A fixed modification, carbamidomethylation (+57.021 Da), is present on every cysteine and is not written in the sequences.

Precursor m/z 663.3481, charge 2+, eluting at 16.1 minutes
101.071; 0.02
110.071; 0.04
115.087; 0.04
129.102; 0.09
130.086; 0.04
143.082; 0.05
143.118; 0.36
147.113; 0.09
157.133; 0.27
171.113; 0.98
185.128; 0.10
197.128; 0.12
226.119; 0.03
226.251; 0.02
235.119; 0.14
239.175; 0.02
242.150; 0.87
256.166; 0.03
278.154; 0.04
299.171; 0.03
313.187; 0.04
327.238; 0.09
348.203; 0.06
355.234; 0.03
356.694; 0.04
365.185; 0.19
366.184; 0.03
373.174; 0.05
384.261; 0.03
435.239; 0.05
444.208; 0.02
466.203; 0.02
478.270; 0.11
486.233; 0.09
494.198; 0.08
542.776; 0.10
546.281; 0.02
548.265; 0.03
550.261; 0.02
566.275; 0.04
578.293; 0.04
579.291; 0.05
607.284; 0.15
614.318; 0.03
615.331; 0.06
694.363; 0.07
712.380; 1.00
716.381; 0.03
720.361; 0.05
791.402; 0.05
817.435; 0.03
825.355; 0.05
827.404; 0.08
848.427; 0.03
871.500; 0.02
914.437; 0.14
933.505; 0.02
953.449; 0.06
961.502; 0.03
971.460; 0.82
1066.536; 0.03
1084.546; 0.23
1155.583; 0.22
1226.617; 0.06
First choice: VAALGSDPHISMK 99%
Calculated mass: 1324.6809 Da | Error: +0.5 ppm | Intensity explained: 86% | Backbone bonds with an ion: 12 of 12 | Neutral mass: 1324.682 Da | Order taken from the database: none
Fragment annotation: y6 (712.38), b2 (171.11), b3 (242.15), y9 (971.46), a2 (143.12), internal AL-28 (157.13), y10 (1084.55), y11 (1155.58), y3 (365.19), internal PH (235.12), y8 (914.44), y4 (478.27), internal AL (185.13), y10(2+) (542.78), y9(2+) (486.23), y1-18 (129.10), y1 (147.11), a4 (327.24), y7 (827.40), internal PHI (348.20), y12 (1226.62), y9-18 (953.45), y5 (615.33), internal AA (143.08), internal LGSD (373.17), y6(2+) (356.69), internal AA-28 (115.09), internal AALG (313.19), imm. H (110.07), y2 (278.15), y1-17 (130.09), internal PHISM (566.28), y11(2+) (578.29), internal AAL (256.17), b9 (848.43), b7 (614.32), b4 (355.23), b10 (961.50), y10-18 (1066.54)

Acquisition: The protein sample was treated with trypsin for digestion. Which instrument? Orbitrap Exploris 480.